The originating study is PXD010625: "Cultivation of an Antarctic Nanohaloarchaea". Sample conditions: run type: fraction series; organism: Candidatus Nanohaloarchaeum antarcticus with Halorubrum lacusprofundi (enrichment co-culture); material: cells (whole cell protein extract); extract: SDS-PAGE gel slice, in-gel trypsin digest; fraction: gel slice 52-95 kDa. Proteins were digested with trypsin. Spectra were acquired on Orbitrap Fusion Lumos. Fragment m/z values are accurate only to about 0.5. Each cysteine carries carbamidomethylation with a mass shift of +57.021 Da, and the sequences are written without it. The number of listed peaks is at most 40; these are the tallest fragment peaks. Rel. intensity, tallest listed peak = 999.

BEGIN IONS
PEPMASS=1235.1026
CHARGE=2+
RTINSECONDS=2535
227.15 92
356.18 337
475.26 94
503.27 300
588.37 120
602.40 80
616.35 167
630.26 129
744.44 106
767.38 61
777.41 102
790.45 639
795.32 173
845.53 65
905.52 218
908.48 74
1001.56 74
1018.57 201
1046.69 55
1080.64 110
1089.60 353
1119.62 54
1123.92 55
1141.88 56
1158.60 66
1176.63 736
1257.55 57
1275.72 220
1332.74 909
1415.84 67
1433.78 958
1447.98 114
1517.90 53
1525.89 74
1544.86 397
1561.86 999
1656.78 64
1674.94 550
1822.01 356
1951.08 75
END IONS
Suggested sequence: EYPEEFIQTGVSAIDGMNTLVR
Estimated confidence: 0.99
Modifications: none | Molecular formula: C108H169N27O37S | Calculated monoisotopic mass: 2468.1893 Da | Mass error: +0.5 ppm | Share of listed intensity explained: 81% | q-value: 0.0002 | Observed mass: 2468.191 Da | Residues the ladder does not order: E1-E4, G16-M17, N18-R22
Interpreted peaks:
602.40,y5
790.45,y7
905.52,y8
1018.57,y9
1089.60,y10
1176.63,y11
1275.72,y12
1332.74,y13
1433.78,y14
1561.86,y15
1674.94,y16
1822.01,y17
1951.08,y18
795.32,b6
908.48,b7
1001.56,y9-NH3
1158.60,y11-H2O
1257.55,y12-H2O
1415.84,y14-H2O
1544.86,y15-NH3
1656.78,y16-H2O
630.26,b5-H2O
777.41,b6-H2O
1119.62,b9-H2O
767.38,a6